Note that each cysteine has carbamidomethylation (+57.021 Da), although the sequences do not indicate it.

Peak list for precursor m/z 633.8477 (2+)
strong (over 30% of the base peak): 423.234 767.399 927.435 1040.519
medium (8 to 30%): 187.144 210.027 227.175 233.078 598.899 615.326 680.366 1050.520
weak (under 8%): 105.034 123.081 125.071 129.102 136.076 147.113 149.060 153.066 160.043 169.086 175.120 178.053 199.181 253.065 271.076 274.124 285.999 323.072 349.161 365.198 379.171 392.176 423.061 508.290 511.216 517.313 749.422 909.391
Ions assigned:
175.120	y(1)
517.313	y(5)
680.366	y(6)
767.399	y(7)
927.435	y(8)
1040.519	y(9)
227.175	b(2)
199.181	a(2)
274.124	IC internal
136.076	Imm-Y
Top candidate: LLICSYGAITR (99%)
Formula: C56H95N15O16S
Explained intensity: 62%
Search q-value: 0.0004
Measured neutral mass: 1265.681 Da

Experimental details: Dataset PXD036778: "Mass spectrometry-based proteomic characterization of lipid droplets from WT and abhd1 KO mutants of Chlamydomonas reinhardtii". Sample organism: Chlamydomonas reinhardtii. Sample details: material: isolated lipid droplets; treatment: nitrogen starvation; genotype: wild type. The sample was digested using trypsin. Measurements were performed with Q Exactive HF as the instrument.